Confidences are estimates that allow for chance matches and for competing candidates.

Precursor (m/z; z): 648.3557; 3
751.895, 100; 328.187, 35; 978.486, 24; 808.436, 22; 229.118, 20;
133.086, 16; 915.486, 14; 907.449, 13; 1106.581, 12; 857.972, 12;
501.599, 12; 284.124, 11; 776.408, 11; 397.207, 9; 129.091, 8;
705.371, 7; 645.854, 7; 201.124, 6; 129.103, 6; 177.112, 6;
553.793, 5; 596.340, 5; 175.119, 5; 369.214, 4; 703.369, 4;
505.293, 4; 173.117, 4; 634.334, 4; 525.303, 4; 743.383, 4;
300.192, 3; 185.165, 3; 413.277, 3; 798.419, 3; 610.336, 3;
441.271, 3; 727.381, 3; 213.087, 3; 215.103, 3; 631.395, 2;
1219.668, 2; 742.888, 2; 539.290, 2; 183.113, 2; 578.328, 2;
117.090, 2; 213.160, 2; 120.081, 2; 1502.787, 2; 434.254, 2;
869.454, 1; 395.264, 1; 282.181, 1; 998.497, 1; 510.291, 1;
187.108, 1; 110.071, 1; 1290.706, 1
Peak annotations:
| m/z | ion |
|---|---|
| 175.119 | y1 |
| 185.165 | VL-CO internal |
| 187.108 | DV-CO internal |
| 201.124 | a2 |
| 213.087 | PD internal |
| 213.160 | VL internal |
| 215.103 | DV internal |
| 229.118 | b2 |
| 284.124 | PDA internal |
| 300.192 | a3 |
| 328.187 | b3 |
| 397.207 | LPDA internal |
| 413.277 | a4 |
| 434.254 | y3 |
| 441.271 | b4 |
| 505.293 | y4 |
| 510.291 | b10-NH3^2 |
| 525.303 | PDALK internal |
| 539.290 | y15^3 |
| 553.793 | y10^2 |
| 596.340 | PDALKA internal |
| 610.336 | y11^2 |
| 634.334 | y5 |
| 645.854 | y12^2 |
| 703.369 | y13^2 |
| 705.371 | y6 |
| 742.888 | y14-H2O^2 |
| 743.383 | y14-NH3^2 |
| 751.895 | y14^2 |
| 776.408 | y7 |
| 808.436 | y15^2 |
| 857.972 | y16^2 |
| 907.449 | y8 |
| 915.486 | y17^2 |
| 978.486 | y9 |
| 1106.581 | y10 |
| 1219.668 | y11 |
| 1290.706 | y12 |
| 1502.787 | y14 |
Best candidate: LDVLPDALKAMAAEAMKR (near certain)
Chemical formula: C84H147N23O25S2; Precursor mass error: +3.7 ppm; From protein: ATP-dependent Clp protease ATP-binding subunit ClpX (clpX, B2UQZ1); Protein positions: 389-406

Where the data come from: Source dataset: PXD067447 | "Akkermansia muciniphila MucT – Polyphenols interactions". The material is from Akkermansia muciniphila ATCC BAA-835. Conditions of this sample: strain: MucT (ATCC BAA-835); material: cells; medium: basal medium; treatment: vehicle control; time: 21 h. Peptides were generated by digestion with trypsin. Spectra were acquired by HCD fragmentation; the instrument was Orbitrap Exploris 480.